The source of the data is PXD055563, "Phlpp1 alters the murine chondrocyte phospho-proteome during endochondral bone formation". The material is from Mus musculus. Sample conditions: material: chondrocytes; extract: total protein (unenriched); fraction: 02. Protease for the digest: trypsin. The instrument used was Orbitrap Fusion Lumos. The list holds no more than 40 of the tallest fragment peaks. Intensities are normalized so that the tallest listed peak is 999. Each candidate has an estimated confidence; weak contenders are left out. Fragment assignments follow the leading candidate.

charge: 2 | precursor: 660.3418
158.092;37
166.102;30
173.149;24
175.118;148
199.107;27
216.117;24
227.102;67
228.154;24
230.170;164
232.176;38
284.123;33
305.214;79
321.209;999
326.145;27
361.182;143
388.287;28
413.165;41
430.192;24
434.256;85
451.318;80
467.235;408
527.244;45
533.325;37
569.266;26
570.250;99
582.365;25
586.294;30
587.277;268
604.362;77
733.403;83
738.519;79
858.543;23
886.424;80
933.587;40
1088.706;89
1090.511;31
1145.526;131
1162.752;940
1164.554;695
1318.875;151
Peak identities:
- 175.12: y1 +R
- 361.18: y3 +GE
- 587.28: y5 +PE
- 886.42: y8 +VAE
- 434.26: b1 +[+304.2071]-E
- 533.33: b2 +V
- 604.36: b3 +A
- 733.40: b4 +E
- 158.09: y1-17
- 569.27: y5-18
- 570.25: y5-17
- 305.21: cleaved tag
Suggested sequence: [+304.2071]-EVAEPEGER, 99%
Mods: a TMTpro tag on the N-terminus
Chemical formula: C49[13C]7H91N13[15N]2O21
Precursor mass error: +0.1 ppm
Matched intensity: 21%
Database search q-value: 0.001